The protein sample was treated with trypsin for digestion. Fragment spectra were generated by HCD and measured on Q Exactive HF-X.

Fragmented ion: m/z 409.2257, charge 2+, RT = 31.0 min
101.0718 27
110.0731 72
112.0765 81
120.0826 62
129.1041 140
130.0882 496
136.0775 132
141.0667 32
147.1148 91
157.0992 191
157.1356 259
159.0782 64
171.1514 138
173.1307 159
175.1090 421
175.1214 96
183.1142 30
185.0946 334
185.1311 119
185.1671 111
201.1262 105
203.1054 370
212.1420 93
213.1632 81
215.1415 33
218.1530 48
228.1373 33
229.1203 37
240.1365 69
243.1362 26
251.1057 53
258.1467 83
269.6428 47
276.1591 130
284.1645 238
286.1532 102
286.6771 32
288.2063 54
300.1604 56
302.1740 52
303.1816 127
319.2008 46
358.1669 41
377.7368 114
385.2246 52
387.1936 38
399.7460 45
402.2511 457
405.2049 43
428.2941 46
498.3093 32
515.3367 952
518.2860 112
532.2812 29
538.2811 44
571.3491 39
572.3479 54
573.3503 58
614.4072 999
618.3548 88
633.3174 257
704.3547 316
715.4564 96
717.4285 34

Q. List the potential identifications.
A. LADLEEK
Reliability: 0.99

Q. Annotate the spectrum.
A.
- y1-H2O, 129.1041
- y1-NH3, 130.0882
- y1, 147.1148
- a2, 157.1356
- b2, 185.1311
- y2-H2O, 258.1467
- y2, 276.1591
- b3, 300.1604
- internal DLE, 358.1669
- y3-H2O, 387.1936
- y3, 405.2049
- y4, 518.2860
- y5, 633.3174
- y6, 704.3547
Probable co-eluting peptide: TTVLVQR, 2+, precursor 408.76. Ions: y1 175.1214, b2 203.1054, b3 302.1740, y2 303.1816, y3 402.2511, y4 515.3367, y5 614.4072, y6 715.4564